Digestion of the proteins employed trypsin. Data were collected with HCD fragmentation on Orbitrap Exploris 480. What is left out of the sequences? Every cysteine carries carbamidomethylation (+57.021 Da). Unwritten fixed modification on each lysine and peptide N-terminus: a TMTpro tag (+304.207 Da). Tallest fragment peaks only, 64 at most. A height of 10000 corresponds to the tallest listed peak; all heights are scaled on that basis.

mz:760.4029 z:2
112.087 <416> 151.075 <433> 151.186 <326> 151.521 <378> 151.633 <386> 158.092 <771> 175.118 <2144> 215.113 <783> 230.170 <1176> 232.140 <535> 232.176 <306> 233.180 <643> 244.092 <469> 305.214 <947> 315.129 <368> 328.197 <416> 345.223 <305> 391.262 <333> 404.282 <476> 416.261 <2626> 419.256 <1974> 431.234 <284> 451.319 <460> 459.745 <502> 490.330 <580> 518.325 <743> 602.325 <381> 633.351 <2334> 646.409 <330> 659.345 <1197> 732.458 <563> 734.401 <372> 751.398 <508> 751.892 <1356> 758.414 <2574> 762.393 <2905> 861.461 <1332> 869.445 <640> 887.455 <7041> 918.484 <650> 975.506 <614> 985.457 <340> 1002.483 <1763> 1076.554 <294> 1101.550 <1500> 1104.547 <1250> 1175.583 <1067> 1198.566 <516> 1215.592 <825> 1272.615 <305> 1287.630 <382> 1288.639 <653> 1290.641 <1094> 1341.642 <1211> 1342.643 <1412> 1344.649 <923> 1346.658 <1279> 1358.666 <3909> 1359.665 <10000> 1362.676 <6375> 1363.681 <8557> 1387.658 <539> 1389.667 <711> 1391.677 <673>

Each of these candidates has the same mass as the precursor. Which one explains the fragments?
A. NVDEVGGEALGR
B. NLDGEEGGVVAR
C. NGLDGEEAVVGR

It is A, NVDEVGGEALGR. Matched fragment ions of the b and y series: 19 for A, 5 for B and 4 for C.

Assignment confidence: confident, 99%
Interpreted peaks: 112.087 -> R-NH3 immonium, 158.092 -> y1-NH3, 175.118 -> y1, 215.113 -> y2-NH3, 232.140 -> y2, 244.092 -> GGE internal, 305.214 -> whole tag, 315.129 -> GGEA internal, 328.197 -> y3-NH3, 345.223 -> y3, 391.262 -> a1, 416.261 -> y4, 419.256 -> b1, 490.330 -> a2, 518.325 -> b2, 602.325 -> y6, 633.351 -> b3, 659.345 -> y7, 734.401 -> a4, 751.398 -> p-H2O++, 751.892 -> p-NH3++, 758.414 -> y8, 762.393 -> b4, 861.461 -> b5, 869.445 -> y9-H2O, 887.455 -> y9, 918.484 -> b6, 975.506 -> b7, 985.457 -> y10-NH3, 1002.483 -> y10, 1076.554 -> a8, 1101.550 -> y11, 1104.547 -> b8, 1175.583 -> b9